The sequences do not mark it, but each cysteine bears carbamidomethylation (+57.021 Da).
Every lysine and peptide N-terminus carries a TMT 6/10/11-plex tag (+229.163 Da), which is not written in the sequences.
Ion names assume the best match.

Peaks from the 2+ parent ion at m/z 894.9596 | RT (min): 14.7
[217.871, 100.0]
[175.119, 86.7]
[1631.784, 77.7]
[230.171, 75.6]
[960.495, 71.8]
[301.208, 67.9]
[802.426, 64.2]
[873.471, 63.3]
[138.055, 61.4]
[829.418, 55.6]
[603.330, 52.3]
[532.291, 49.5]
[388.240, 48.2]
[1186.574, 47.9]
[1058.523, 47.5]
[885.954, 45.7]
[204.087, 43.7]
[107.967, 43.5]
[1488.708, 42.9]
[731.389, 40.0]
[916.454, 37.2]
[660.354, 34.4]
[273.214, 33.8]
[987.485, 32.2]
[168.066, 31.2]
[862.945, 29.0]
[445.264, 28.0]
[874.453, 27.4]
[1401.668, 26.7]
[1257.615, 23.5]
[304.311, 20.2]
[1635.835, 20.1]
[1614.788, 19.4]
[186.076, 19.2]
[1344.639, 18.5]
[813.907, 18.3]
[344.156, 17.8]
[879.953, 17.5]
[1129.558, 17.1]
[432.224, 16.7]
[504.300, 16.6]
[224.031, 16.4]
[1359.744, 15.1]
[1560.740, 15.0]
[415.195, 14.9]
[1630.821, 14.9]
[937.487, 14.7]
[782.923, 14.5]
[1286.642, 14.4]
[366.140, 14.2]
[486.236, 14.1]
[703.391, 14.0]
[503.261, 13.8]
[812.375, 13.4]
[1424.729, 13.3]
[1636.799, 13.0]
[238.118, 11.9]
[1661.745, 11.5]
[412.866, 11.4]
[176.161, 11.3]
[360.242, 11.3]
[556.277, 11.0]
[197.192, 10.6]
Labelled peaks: 175.12 y1, 432.22 y4, 503.26 y5, 829.42 y9, 916.45 y10, 987.49 y11, 1058.52 y12, 1129.56 y13, 1186.57 y14, 1257.62 y15, 1344.64 y16, 1401.67 y17, 1488.71 y18, 301.21 b1, 388.24 b2, 445.26 b3, 532.29 b4, 603.33 b5, 660.35 b6, 731.39 b7, 802.43 b8, 873.47 b9, 960.50 b10, 1286.64 b14, 1614.79 b18, 344.16 y3-NH3, 415.20 y4-NH3, 486.24 y5-NH3, 556.28 y6-H2O, 812.38 y9-NH3, 273.21 a1, 360.24 a2, 504.30 a4, 703.39 a7, 885.95 parent-H2O^2, 230.17 tag ion
Call: ASGSAGAAASPSAAAAGER
Estimated probability: 0.99
Monoisotopic mass: 1787.8965 Da
Precursor error: +4.6 ppm
Share of listed intensity explained: 65%
Bonds covered: 13 of 18
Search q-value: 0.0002
Protein: Stromal interaction molecule 2 (Stim2, A0A8I6A6S4)
Observed mass: 1787.905 Da

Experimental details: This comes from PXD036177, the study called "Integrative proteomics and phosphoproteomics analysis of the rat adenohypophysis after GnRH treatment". The origin of the sample is Rattus norvegicus. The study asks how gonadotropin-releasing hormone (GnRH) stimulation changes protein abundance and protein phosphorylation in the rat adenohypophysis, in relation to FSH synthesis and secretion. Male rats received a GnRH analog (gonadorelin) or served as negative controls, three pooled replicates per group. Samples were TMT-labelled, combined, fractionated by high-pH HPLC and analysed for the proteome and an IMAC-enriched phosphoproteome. The enzyme used for digestion was trypsin. Acquisition: HCD on Q Exactive HF.